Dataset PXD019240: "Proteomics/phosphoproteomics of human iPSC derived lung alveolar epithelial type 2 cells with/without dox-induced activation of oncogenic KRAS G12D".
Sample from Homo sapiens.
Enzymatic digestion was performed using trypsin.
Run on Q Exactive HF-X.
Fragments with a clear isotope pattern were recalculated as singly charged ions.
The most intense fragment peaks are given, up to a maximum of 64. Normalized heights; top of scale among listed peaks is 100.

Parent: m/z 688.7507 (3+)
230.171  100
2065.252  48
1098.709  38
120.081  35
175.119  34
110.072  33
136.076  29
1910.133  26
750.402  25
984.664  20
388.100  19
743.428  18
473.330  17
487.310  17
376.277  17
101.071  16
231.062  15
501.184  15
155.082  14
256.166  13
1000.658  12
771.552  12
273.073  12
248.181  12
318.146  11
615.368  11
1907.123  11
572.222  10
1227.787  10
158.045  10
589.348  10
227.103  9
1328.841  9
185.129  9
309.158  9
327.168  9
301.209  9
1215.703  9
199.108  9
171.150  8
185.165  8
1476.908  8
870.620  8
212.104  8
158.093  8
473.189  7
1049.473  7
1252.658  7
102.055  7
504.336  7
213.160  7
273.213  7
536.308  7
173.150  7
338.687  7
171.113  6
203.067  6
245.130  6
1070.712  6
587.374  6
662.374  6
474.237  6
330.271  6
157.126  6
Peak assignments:
- y1, 175.119
- y5, 589.348
- b1, 301.209
- b5, 1000.658
- b7, 1227.787
- b8, 1328.841
- y1-NH3, 158.093
- a1, 273.213
- imm Q, 101.071
- imm F, 120.081
- intact tag, 230.171
Candidates: {"[+229.1629]-AQTLK[+229.1629]VQTFPFLGR": "90%"}
Modifications: a TMT 6/10/11-plex tag on the N-terminus and a TMT 6/10/11-plex tag on K5
Molecular formula: C91[13C]8H160N22[15N]2O23
Theoretical neutral mass: 2063.2297 Da
Error: +0.3 ppm
Intensity explained: 27%
Protein match: DNA polymerase delta catalytic subunit (POLD1, P28340)
Location: 410-423